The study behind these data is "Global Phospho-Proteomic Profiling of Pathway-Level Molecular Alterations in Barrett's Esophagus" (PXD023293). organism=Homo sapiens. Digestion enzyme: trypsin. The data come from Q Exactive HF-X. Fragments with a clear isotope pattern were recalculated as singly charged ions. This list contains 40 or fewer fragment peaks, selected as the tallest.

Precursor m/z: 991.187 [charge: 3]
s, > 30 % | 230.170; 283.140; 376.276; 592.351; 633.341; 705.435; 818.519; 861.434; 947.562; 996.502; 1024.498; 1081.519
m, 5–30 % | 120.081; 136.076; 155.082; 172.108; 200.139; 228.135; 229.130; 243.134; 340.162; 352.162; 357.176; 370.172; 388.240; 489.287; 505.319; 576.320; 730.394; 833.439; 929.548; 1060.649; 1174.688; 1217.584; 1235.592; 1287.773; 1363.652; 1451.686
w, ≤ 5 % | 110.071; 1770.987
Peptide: [TMT6plex]-GTTSGPMYGPGQSSFLNIELISEK[TMT6plex] 99%
Monoisotopic mass: 2970.5414 Da
Intensity explained: 95%
Protein match: Dihydropyrimidine dehydrogenase [NADP(+)] (DPYD, Q12882)
Residues the ladder does not order: G1-T2, P10-G11, S13-F15
Fragment ions: y1 = 376.276; y2 = 505.319; y3 = 592.351; y4 = 705.435; y5 = 818.519; y6 = 947.562; y7 = 1060.649; y8 = 1174.688; y9 = 1287.773; b2 = 388.240; b3 = 489.287; b4 = 576.320; b5 = 633.341; b6 = 730.394; b7 = 861.434; b8 = 1024.498; b9 = 1081.519; b11 = 1235.592; b12 = 1363.652; y6-H2O = 929.548; b11-H2O = 1217.584; a7 = 833.439; a8 = 996.502; internal GP = 155.082; internal LN-CO = 200.139; internal LN = 228.135; internal IE = 243.134; internal PGQ = 283.140; internal GPGQ = 340.162; internal NIE = 357.176; internal PGQS = 370.172; Imm-F = 120.081; Imm-Y = 136.076; whole tag = 230.170